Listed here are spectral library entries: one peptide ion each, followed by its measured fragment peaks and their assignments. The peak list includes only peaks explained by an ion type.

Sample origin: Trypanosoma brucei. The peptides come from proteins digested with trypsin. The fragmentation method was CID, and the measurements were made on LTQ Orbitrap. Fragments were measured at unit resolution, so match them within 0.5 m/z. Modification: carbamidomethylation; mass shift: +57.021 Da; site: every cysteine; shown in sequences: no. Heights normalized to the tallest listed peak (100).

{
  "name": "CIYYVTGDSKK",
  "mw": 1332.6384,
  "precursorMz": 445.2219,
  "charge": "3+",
  "mz_array": [246.2, 274.1, 318.2, 362.4, 429.1, 477.4, 531.0, 534.3, 535.4, 587.5, 600.2, 601.0, 635.3, 699.2, 700.3],
  "intensity_array": [21, 6, 31, 7, 13, 7, 100, 23, 4, 8, 17, 3, 30, 12, 4],
  "ann": ["a2", "b2", "y6++", "y3", "b7++", "y4", "y9++", "y5", "y5 isotope", "y10++", "b4", "b4 isotope", "y6", "b5", "b5 isotope"]
}
Estimated confidence: 99%

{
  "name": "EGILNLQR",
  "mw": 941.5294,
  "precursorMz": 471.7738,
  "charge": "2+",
  "mz_array": [175.2, 282.1, 300.2, 303.2, 322.3, 379.1, 416.4, 417.4, 513.3, 514.5, 530.4, 531.5, 626.3, 643.5, 644.5],
  "intensity_array": [38, 8, 8, 44, 9, 13, 69, 6, 26, 7, 100, 16, 7, 52, 18],
  "ann": ["y1", "b3-H2O", "b3", "y2", "y5++", "y6++", "y3", "y3 isotope", "y4-NH3", "y4-NH3 isotope", "y4", "y4 isotope", "y5-NH3", "y5", "y5 isotope"]
}
Estimated confidence: 99%

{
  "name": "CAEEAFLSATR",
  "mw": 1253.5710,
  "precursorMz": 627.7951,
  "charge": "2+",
  "mz_array": [276.2, 361.1, 434.2, 547.2, 561.1, 619.1, 694.3, 695.5, 765.5, 890.4, 894.4, 895.6, 1023.7],
  "intensity_array": [38, 32, 96, 37, 43, 100, 91, 21, 65, 23, 71, 19, 45],
  "ann": ["y2", "b3", "y4", "y5", "b5", "precursor-H2O++", "y6", "y6 isotope", "y7", "b8-H2O", "y8", "y8 isotope", "y9"]
}
Estimated confidence: 99%

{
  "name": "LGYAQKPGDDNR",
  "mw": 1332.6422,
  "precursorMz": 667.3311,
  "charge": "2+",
  "mz_array": [272.1, 289.2, 334.2, 377.2, 404.3, 516.3, 533.3, 582.5, 611.1, 655.4, 656.2, 658.6, 783.5, 801.4, 802.4, 912.4, 929.6, 930.4, 931.5, 1027.4, 1045.5, 1046.4],
  "intensity_array": [20, 72, 18, 10, 20, 28, 18, 15, 17, 20, 11, 31, 7, 36, 21, 14, 13, 27, 8, 5, 100, 40],
  "ann": ["y2-NH3", "y2", "b3", "a4", "y3", "b5-NH3", "b5", "y10++", "y11++", "y6-H2O", "y6-H2O isotope", "precursor-H2O++", "y7-H2O", "y7", "y7 isotope", "y8-NH3 or b9-H2O", "y8", "b9", "b9 isotope", "b10-H2O", "b10", "b10 isotope"]
}
Estimated confidence: 99%

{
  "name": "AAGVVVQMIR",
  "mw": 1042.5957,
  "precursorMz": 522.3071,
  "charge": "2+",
  "mz_array": [175.2, 200.0, 271.2, 288.2, 299.2, 370.2, 398.3, 399.2, 419.3, 451.4, 469.3, 497.3, 498.4, 514.2, 547.3, 548.2, 625.4, 646.4, 647.5, 745.4, 746.6, 756.3, 757.5, 901.5, 902.5],
  "intensity_array": [6, 5, 12, 15, 24, 6, 21, 1, 13, 5, 3, 18, 3, 12, 22, 2, 5, 54, 6, 100, 13, 13, 2, 10, 1],
  "ann": ["y1", "b3", "a4 or y2-NH3", "y2", "b4", "a5", "b5", "b5 isotope", "y3", "y8++", "a6", "b6", "b6 isotope", "precursor-NH3++", "y4", "y4 isotope", "b7", "y5", "y5 isotope", "y6", "y6 isotope", "b8", "b8 isotope", "y8", "y8 isotope"]
}
Estimated confidence: 99%